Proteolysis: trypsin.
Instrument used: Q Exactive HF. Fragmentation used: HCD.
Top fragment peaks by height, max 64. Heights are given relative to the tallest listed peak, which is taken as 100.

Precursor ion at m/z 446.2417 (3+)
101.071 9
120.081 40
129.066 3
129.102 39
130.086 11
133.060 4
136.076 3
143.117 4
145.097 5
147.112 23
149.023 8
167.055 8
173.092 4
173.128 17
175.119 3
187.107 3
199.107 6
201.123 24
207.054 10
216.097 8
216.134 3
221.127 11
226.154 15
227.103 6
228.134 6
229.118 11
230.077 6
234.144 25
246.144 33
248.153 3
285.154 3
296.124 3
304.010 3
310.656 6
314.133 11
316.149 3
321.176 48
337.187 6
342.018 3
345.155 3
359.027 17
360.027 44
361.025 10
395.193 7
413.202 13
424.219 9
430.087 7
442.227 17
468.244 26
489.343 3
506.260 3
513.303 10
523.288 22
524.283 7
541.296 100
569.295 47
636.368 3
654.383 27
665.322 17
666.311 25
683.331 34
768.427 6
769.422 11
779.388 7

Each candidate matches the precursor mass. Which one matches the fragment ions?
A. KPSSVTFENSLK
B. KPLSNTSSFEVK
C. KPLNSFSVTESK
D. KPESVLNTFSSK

Answer: D (KPESVLNTFSSK).

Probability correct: 99%
Annotated peaks: 120.08 = imm(F); 129.10 = y1-H2O+; 130.09 = y1-NH3+; 147.11 = y1+; 187.11 = int SV; 199.11 = int PE-CO; 216.10 = int NT; 216.13 = y2-H2O+; 226.15 = b2+; 227.10 = int PE; 228.13 = int LN; 234.14 = y2+; 285.15 = y5++; 296.12 = int PES-H2O; 314.13 = int PES; 316.15 = int ESV; 321.18 = y3+; 337.19 = b3-H2O+; 413.20 = int PESV; 424.22 = b4-H2O+; 442.23 = b4+; 468.24 = y4+; 513.30 = a5+; 523.29 = b5-H2O+; 541.30 = b5+; 569.30 = y5+; 636.37 = b6-H2O+; 654.38 = b6+; 665.32 = y6-H2O+; 666.31 = y6-NH3+; 683.33 = y6+; 768.43 = b7+; 779.39 = y7-NH3+